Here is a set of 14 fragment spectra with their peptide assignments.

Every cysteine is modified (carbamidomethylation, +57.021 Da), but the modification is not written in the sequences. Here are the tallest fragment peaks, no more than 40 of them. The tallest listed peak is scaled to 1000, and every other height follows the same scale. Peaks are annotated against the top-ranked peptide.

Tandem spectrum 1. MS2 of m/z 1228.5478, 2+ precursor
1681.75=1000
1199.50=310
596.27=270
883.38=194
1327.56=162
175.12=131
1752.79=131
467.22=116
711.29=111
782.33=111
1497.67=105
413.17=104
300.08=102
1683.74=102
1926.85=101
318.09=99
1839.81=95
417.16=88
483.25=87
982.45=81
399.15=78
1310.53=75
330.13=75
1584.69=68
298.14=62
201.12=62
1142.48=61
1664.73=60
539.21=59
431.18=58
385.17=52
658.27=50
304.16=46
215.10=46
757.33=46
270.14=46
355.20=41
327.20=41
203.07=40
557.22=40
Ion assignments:
ion	m/z
y1	175.12
y2	304.16
y3	467.22
y4	596.27
y5	711.29
y6	782.33
y7	883.38
y8	982.45
y9	1142.48
y10	1199.50
y11	1327.56
y13	1497.67
y14	1584.69
y15	1681.75
y16	1752.79
y17	1839.81
y18	1926.85
b2	215.10
b3	330.13
b4	417.16
y11-NH3	1310.53
y15-NH3	1664.73
b4-H2O	399.15
b8-H2O	757.33
internal SL	201.12
internal DS	203.07
internal DDS-H2O	300.08
internal DDS	318.09
internal PSGL	355.20
internal DDSL	431.18
internal PSGLQ	483.25
Best hit: VDDSLSSAPSGLQGCVTADEYER
Reliability: 99%
Mods: only the fixed ones | Precursor mass error: +0.1 ppm

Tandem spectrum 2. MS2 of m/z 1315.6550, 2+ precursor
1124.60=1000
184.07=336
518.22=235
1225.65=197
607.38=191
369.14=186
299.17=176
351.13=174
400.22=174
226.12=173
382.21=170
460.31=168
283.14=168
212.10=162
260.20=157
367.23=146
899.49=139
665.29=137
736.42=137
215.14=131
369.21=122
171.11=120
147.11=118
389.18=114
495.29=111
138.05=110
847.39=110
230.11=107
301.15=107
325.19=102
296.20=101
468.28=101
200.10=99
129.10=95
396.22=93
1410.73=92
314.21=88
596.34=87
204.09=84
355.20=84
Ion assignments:
ion	m/z
y1	147.11
y2	260.20
y4	460.31
y5	607.38
y6	736.42
y7	899.49
y9	1124.60
y10	1225.65
y12	1410.73
b2	171.11
b3	299.17
b4	400.22
y1-H2O	129.10
b4-H2O	382.21
b5-H2O	495.29
b6-H2O	596.34
internal AQ	200.10
internal QT-H2O	212.10
internal TL	215.14
internal PQ	226.12
internal QT	230.11
internal AQT-H2O	283.14
internal SIL-H2O	296.20
internal AQT	301.15
internal SIL	314.21
internal PQY	389.18
internal PQYE	518.22
internal PQYEF	665.29
Best hit: VAQTLTATADTM[+15.9949]NATPQYEFSILK
Reliability: 99%
Mods: oxidation on M12 | Precursor mass error: +0.3 ppm

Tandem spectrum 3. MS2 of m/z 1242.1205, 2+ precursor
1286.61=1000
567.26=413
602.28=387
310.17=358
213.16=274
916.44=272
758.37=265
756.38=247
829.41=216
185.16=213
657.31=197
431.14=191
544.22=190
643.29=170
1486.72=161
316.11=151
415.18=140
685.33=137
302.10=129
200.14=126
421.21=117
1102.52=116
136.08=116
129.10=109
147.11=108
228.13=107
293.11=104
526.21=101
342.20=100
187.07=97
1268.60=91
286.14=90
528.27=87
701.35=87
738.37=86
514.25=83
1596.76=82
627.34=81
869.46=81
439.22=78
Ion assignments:
ion	m/z
y1	147.11
y2	310.17
y3	439.22
y4	602.28
y5	701.35
y6	758.37
y7	829.41
y8	916.44
y9	1102.52
y11	1286.61
y13	1486.72
b2	213.16
b6	627.34
b7	756.38
b8	869.46
y1-H2O	129.10
y3-H2O	421.21
y11-H2O	1268.60
y14-H2O	1596.76
b7-H2O	738.37
a2	185.16
internal GE	187.07
internal AGV	228.13
internal LDG	286.14
internal YE	293.11
internal DGE	302.10
internal GEE	316.11
internal LLD	342.20
internal LDGE	415.18
internal DGEE	431.14
Imm-Y	136.08
Best hit: VLLDGEEIQSLPSWSAGVYEYK
Reliability: 99%
Mods: none | Precursor mass error: -0.1 ppm

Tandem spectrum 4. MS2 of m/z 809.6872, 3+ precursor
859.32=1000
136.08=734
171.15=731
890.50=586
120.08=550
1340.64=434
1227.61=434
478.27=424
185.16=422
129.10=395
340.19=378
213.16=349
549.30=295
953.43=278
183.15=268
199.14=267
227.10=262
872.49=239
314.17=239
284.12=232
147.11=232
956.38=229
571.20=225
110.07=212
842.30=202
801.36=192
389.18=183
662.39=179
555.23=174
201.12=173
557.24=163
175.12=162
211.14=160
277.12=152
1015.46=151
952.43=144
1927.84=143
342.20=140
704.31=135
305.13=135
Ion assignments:
ion	m/z
y1	147.11
y4	557.24
y8	953.43
b7	859.32
b8	956.38
y1-H2O	129.10
b7-NH3	842.30
internal EGP	284.12
internal PLE	340.19
internal PDDEN	571.20
Imm-F	120.08
Imm-Y	136.08
Best hit: CKPDDENPLEFEGPEIYSCK
Reliability: 90%
Mods: only the fixed ones | Precursor mass error: -0.4 ppm | Protein match: Nucleosome assembly protein 1-like 1 isoform X1 (LOC118270957, A0A9R0D6Y5) | Taxon: Spodoptera frugiperda

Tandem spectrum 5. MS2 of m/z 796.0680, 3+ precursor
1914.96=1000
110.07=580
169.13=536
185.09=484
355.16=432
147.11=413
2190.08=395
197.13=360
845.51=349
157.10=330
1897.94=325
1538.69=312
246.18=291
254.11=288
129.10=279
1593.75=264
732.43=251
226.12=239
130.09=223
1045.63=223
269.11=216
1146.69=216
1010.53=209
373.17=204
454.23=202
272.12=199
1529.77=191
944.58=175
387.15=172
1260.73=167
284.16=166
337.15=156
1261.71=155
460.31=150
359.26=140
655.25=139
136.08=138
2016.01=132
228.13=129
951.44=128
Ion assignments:
ion	m/z
y1	147.11
y2	246.18
y3	359.26
y4	460.31
y7	732.43
y8	845.51
y9	944.58
y10	1045.63
y12	1260.73
y18	1914.96
y19	2016.01
y21	2190.08
b2	197.13
b3	284.16
y1-H2O	129.10
y1-NH3	130.09
y18-NH3	1897.94
b5-H2O	454.23
a2	169.13
internal PS-CO	157.10
internal PS	185.09
internal IN	228.13
internal MH	269.11
internal PSSD	387.15
internal PSSDMH	655.25
Imm-H	110.07
Best hit: VPSSTPSSDMHNTTVINSATLVK
Reliability: 99%
Mods: none | Precursor mass error: -1.0 ppm

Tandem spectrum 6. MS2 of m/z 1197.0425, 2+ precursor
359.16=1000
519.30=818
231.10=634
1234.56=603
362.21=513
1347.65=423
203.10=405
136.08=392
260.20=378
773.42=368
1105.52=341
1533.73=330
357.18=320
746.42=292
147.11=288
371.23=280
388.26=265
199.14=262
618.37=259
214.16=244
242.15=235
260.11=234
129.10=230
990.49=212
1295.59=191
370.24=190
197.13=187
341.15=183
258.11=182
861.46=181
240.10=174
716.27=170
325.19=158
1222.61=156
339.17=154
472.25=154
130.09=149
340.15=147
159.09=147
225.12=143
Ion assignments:
ion	m/z
y1	147.11
y2	260.20
y3	388.26
y4	519.30
y5	618.37
y6	746.42
y8	990.49
y9	1105.52
y10	1234.56
y11	1347.65
y12	1533.73
b2	231.10
b3	359.16
y1-H2O	129.10
y1-NH3	130.09
y3-H2O	370.24
y3-NH3	371.23
b3-H2O	341.15
a2	203.10
internal QL-CO	214.16
internal EQ-H2O	240.10
internal QL	242.15
internal EQ	258.11
internal MQ	260.11
internal QLD	357.18
Imm-W	159.09
Best hit: TEQLDSGEWIEDEDQVMQLK
Reliability: 99%
Mods: none | Precursor mass error: -1.5 ppm

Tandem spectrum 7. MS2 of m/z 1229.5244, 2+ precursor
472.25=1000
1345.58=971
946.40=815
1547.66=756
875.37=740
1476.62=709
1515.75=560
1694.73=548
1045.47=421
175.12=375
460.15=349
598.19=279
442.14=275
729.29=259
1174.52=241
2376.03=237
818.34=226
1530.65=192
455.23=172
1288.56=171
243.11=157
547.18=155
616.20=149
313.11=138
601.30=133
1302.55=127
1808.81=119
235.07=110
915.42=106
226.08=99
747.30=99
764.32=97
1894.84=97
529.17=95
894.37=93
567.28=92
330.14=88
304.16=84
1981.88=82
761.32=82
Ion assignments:
ion	m/z
y1	175.12
y2	304.16
y4	472.25
y5	601.30
y6	761.32
y7	818.34
y8	875.37
y9	946.40
y10	1045.47
y11	1174.52
y12	1288.56
y13	1345.58
y14	1476.62
y15	1547.66
y16	1694.73
y18	1894.84
y19	1981.88
b2	243.11
b3	330.14
y4-NH3	455.23
b2-NH3	226.08
b3-NH3	313.11
b4-NH3	460.15
b5-NH3	547.18
b7-NH3	747.30
b8-NH3	894.37
internal SM[+15.9949]	235.07
Best hit: QNSM[+15.9949]SSLFAMGNEVAGGCEPAER
Reliability: 99%
Mods: oxidation on M4 | Precursor mass error: -0.7 ppm

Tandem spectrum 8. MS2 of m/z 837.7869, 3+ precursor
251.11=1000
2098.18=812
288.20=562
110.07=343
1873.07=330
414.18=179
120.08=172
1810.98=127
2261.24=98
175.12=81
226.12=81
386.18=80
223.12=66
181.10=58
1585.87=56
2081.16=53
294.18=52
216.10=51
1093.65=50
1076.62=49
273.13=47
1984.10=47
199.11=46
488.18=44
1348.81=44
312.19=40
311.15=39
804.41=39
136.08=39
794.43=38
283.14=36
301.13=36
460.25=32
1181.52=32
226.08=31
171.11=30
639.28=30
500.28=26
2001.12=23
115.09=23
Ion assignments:
ion	m/z
y1	175.12
y2	288.20
y4	500.28
y9	1093.65
y12	1348.81
y17	1873.07
y18	2001.12
y19	2098.18
y20	2261.24
b2	251.11
b3	414.18
b5	639.28
y9-NH3	1076.62
y18-NH3	1984.10
y19-NH3	2081.16
a2	223.12
a3	386.18
internal PQ	226.12
internal HY-CO	273.13
internal PAN	283.14
internal HY	301.13
Imm-H	110.07
Imm-Y	136.08
Best hit: [+42.0106]-AHYPQPANLEAALPLLNRPDLR
Reliability: 90%
Mods: acetylation on the N-terminus | Precursor mass error: -0.2 ppm | Protein match: LOW QUALITY PROTEIN: CLIP-associating protein (LOC118280082, A0A9R0F4G4) | Taxon: Spodoptera frugiperda

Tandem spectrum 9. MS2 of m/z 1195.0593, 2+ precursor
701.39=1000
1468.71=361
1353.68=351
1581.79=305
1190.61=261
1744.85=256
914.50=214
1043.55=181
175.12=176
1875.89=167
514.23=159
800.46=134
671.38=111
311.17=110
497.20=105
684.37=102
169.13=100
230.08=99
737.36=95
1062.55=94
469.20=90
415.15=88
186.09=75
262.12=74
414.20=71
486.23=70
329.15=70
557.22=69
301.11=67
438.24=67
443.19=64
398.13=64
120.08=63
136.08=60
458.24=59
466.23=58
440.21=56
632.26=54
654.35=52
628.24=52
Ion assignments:
ion	m/z
y1	175.12
y6	701.39
y7	800.46
y8	914.50
y9	1043.55
y10	1190.61
y11	1353.68
y12	1468.71
y13	1581.79
y14	1744.85
y15	1875.89
b2	186.09
b3	301.11
b4	415.15
b5	514.23
y6-NH3	684.37
b4-NH3	398.13
b5-NH3	497.20
b6-NH3	628.24
a5	486.23
internal ND	230.08
internal NVP	311.17
internal DNV	329.15
internal PSTQ	414.20
internal ENVP	440.21
internal NDNV	443.19
Imm-F	120.08
Imm-Y	136.08
Best hit: ANDNVMYLDYFENVPSTQIR
Reliability: 99%
Mods: none | Precursor mass error: -0.7 ppm

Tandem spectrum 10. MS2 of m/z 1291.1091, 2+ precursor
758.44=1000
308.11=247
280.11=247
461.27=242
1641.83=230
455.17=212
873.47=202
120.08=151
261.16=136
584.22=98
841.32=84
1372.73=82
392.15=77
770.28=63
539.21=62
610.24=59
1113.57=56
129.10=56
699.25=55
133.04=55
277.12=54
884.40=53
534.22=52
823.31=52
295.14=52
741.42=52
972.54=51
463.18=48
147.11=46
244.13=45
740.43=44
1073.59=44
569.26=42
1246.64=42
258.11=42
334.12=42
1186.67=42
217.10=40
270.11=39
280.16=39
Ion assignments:
ion	m/z
y1	147.11
y2	261.16
y4	461.27
y7	758.44
y8	873.47
y9	972.54
y10	1073.59
y11	1186.67
y13	1372.73
y16	1641.83
b2	308.11
b3	455.17
b4	584.22
b5	699.25
b6	770.28
b7	841.32
y1-H2O	129.10
y2-NH3	244.13
y7-H2O	740.43
b7-H2O	823.31
a1	133.04
a2	280.11
internal DAA	258.11
internal GPD	270.11
internal FE	277.12
internal FF	295.14
internal FED	392.15
internal FEDA	463.18
internal FFED	539.21
Imm-F	120.08
Best hit: CFFEDAAVGPDGELTVDPSISLNK
Reliability: 99%
Mods: only the fixed ones | Precursor mass error: -0.7 ppm

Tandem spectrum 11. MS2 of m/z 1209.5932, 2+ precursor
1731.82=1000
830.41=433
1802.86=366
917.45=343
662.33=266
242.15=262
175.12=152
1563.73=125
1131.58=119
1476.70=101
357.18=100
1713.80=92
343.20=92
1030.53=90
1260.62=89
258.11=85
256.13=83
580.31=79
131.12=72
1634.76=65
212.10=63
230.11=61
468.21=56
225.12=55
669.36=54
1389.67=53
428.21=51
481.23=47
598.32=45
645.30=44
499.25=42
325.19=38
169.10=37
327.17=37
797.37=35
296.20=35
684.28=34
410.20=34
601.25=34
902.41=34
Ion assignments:
ion	m/z
y1	175.12
y5	662.33
y7	830.41
y8	917.45
y9	1030.53
y10	1131.58
y11	1260.62
y12	1389.67
y13	1476.70
y14	1563.73
y15	1634.76
y16	1731.82
y17	1802.86
b2	242.15
b3	343.20
y5-NH3	645.30
y16-H2O	1713.80
b2-NH3	225.12
b3-H2O	325.19
b5-H2O	499.25
b6-H2O	598.32
b7-H2O	669.36
internal AP	169.10
internal QT-H2O	212.10
internal QT	230.11
internal PAS	256.13
internal APAS	327.17
internal PASSEE	601.25
Best hit: LQTSSVAPASSEETLSPAPQFDR
Reliability: 99%
Mods: none | Precursor mass error: +0.3 ppm | Protein match: Spectrin beta chain, non-erythrocytic 1 (LOC118278469, A0A9R0E5Y1) | Taxon: Spodoptera frugiperda

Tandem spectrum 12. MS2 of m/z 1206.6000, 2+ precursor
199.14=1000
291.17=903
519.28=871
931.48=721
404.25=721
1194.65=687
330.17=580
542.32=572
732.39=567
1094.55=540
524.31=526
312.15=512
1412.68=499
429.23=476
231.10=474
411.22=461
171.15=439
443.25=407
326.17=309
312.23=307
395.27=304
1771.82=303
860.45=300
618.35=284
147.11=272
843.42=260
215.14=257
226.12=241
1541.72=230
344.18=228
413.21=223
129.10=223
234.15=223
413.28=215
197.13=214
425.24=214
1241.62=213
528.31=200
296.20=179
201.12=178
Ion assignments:
ion	m/z
y1	147.11
y2	234.15
y3	291.17
y4	404.25
y5	519.28
y6	618.35
y7	732.39
y8	860.45
y9	931.48
y10	1094.55
y11	1241.62
y13	1412.68
y14	1541.72
y16	1771.82
b2	199.14
b3	312.23
b4	413.28
b5	542.32
y1-H2O	129.10
y8-NH3	843.42
b4-H2O	395.27
b5-H2O	524.31
a2	171.15
internal IT-H2O	197.13
internal VT	201.12
internal IT	215.14
internal TE	231.10
internal ITE-H2O	326.17
internal TEV	330.17
internal ITE	344.18
internal VITE	443.25
Best hit: VVITEVTEEGNFYAQNVDLGSK
Reliability: 99%
Mods: none | Precursor mass error: -0.1 ppm | Protein match: Staphylococcal nuclease domain-containing protein 1 (LOC118268879, A0A9R0D4D9) | Taxon: Spodoptera frugiperda

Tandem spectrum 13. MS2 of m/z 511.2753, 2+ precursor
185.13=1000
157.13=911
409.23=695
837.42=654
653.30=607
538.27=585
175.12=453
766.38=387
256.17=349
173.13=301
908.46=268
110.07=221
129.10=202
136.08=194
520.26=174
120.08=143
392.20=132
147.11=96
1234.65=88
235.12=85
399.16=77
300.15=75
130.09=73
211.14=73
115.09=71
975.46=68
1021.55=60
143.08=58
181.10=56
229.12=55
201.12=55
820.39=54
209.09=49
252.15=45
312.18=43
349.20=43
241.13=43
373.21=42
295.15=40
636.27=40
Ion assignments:
ion	m/z
y1	175.12
y2	312.18
y3	409.23
y4	538.27
y5	653.30
y6	766.38
y7	837.42
y8	908.46
b2	185.13
b3	256.17
y2-NH3	295.15
y3-NH3	392.20
y4-H2O	520.26
y5-NH3	636.27
y7-NH3	820.39
a2	157.13
parent	1021.55
internal AA-CO	115.09
internal AA	143.08
internal LD-CO	201.12
internal LD	229.12
internal PH	235.12
internal ALD	300.15
Imm-H	110.07
Best hit: LAALDEPHR
Reliability: 99%
Mods: none | Precursor mass error: +0.8 ppm

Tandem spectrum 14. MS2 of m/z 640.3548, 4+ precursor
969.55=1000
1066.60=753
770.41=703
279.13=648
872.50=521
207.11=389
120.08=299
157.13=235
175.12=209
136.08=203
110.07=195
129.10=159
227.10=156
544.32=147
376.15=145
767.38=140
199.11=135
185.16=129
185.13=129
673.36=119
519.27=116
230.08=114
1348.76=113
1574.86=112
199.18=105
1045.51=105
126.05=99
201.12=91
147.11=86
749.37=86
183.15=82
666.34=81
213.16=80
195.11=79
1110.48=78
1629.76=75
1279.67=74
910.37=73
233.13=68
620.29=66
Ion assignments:
ion	m/z
y1	175.12
y4	544.32
y5	673.36
y6	770.41
b12	1348.76
b14	1574.86
a2	199.18
internal PYD	376.15
Imm-H	110.07
Imm-Y	136.08
Best hit: LITHLGKPIPYDPELTPEQLQR
Reliability: 90%
Mods: none | Precursor mass error: -0.1 ppm

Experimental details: Organisms in this study: Spodoptera frugiperda and Trichoplusia ni. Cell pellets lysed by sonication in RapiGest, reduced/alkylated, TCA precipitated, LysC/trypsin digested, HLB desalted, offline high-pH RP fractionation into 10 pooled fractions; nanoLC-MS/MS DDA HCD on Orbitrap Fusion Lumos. The proteins were cleaved with trypsin. Processing: isotope clusters collapsed and converted to charge 1; other peaks left as measured.